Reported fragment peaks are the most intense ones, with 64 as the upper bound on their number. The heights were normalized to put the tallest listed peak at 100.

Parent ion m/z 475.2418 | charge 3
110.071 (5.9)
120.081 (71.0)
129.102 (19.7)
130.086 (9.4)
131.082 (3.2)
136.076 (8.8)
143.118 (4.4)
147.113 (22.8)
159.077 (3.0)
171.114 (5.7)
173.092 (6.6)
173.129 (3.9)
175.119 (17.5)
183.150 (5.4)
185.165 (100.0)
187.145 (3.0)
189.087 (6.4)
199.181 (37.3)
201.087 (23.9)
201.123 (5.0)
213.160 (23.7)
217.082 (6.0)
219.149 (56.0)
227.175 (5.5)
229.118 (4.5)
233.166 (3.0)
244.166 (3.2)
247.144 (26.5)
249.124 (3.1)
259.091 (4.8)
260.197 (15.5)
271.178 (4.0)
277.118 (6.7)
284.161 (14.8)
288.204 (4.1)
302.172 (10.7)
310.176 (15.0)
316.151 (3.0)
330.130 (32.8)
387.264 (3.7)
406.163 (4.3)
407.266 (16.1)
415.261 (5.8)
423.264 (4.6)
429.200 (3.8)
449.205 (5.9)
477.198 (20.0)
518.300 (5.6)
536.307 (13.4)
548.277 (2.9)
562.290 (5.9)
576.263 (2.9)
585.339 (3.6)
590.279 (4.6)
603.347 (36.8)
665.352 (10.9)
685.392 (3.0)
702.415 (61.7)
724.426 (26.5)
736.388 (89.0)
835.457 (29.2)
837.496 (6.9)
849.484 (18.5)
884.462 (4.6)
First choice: LTSIPC[Carbamidomethyl]SEEFLK
Chance of being right: 98%
Modifications: carbamidomethylation on C6; Calculated mass: 1422.7065 Da; Mass error: -2.0 ppm; Share of listed intensity explained: 22%; Source protein: Amine oxidase (G1SFW8); Stretches of unproven order: L1-S3, P5-S7
Fragment ions: Imm-F at 120.081 | y(1)-H2O at 129.102 | y(1)-NH3 at 130.086 | y(1) at 147.113 | a(2) at 187.145 | y(2) at 260.197 | b(3)-H2O at 284.161 | b(3) at 302.172 | a(4) at 387.264 | y(3) at 407.266 | b(4) at 415.261 | y(4)-H2O at 518.300 | y(4) at 536.307 | y(5) at 665.352

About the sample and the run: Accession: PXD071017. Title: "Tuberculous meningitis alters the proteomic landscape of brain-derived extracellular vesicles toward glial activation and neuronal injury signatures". The sample was taken from Oryctolagus cuniculus. Sample details: material: brain-derived extracellular vesicles. Protein cleavage by trypsin. MS instrument: Orbitrap Exploris 240.